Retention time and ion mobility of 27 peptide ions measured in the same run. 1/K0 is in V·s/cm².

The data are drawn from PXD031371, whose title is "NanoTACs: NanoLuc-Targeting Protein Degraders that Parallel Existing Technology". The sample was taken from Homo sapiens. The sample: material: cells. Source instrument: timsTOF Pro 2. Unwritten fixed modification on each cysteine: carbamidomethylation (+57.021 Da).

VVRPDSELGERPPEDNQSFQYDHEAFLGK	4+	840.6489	75.3	0.982
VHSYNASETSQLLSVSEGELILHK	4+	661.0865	89.8	0.904
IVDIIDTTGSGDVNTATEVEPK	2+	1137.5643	85.0	1.203
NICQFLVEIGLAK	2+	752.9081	109.8	1.000
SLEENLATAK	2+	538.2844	47.2	0.859
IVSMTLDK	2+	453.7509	50.9	0.766
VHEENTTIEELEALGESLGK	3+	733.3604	101.2	0.962
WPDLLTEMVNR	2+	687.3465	101.8	0.960
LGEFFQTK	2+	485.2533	63.0	0.805
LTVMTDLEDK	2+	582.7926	66.3	0.889
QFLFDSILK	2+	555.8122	99.3	0.885
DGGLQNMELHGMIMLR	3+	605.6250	93.0	0.818
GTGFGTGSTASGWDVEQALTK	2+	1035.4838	90.4	1.159
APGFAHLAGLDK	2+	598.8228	62.8	0.902
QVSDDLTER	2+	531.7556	40.1	0.831
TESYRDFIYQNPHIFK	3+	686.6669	79.9	0.887
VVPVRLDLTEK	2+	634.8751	62.7	0.961
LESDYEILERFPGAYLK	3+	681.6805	98.4	0.869
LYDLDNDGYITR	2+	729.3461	74.8	1.001
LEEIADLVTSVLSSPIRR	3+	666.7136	109.2	0.958
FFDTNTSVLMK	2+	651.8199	80.6	0.935
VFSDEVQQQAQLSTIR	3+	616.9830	74.3	0.862
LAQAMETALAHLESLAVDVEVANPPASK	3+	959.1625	112.2	1.179
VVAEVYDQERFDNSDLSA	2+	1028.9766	78.9	1.119
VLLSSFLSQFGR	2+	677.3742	105.0	0.948
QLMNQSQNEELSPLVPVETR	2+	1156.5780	87.2	1.209
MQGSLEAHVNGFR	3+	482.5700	53.3	0.818